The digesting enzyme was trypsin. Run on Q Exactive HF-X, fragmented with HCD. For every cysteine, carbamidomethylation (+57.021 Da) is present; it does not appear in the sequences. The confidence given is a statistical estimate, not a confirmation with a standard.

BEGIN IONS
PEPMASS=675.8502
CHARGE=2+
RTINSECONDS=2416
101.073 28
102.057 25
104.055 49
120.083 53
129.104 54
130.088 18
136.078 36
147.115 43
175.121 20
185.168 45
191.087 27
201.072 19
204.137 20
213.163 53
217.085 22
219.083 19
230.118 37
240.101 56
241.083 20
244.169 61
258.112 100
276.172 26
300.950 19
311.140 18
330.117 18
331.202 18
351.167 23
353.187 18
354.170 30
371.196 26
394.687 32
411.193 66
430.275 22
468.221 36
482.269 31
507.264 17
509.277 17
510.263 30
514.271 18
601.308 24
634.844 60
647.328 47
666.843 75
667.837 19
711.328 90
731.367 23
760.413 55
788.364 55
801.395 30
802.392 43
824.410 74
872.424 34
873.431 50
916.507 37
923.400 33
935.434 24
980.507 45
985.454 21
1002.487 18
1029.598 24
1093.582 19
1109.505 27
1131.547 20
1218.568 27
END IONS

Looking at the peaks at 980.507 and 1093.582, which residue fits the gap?
It works out to 113.075, which fits leucine or isoleucine (L/I) (residue mass 113.084).

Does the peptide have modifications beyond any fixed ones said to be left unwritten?
Yes - oxidation on M8 and oxidation on M11.

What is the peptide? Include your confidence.
- QEIGVIGM[Oxidation]GVM[Oxidation]GK - very strong, 99%

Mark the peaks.
| m/z | ion |
|---|---|
| 101.073 | a(1) |
| 102.057 | imm. E |
| 104.055 | imm. M |
| 129.104 | y(1)-H2O |
| 130.088 | y(1)-NH3 |
| 147.115 | y(1) |
| 185.168 | internal VI-CO |
| 204.137 | y(2) |
| 213.163 | internal VI |
| 230.118 | a(2) |
| 240.101 | b(2)-H2O |
| 241.083 | b(2)-NH3 |
| 258.112 | b(2) |
| 351.167 | y(3) |
| 353.187 | b(3)-H2O |
| 354.170 | b(3)-NH3 |
| 371.196 | b(3) |
| 411.193 | b(4)-NH3 |
| 507.264 | y(5) |
| 509.277 | b(5)-H2O |
| 510.263 | b(5)-NH3 |
| 647.328 | y(7)-CH4SO |
| 666.843 | parent-H2O²⁺ |
| 711.328 | y(7) |
| 760.413 | y(8)-CH4SO |
| 824.410 | y(8) |
| 916.507 | y(10)-CH4SO |
| 980.507 | y(10) |
| 1093.582 | y(11) |
Apparently also in the isolation window: ERLDYMDVSPK, charge 2, m/z 676.84; its peaks: y(2) 244.169, y(3) 331.202, y(4) 430.275, b(4) 514.271, b(7) 923.400, b(9) 1109.505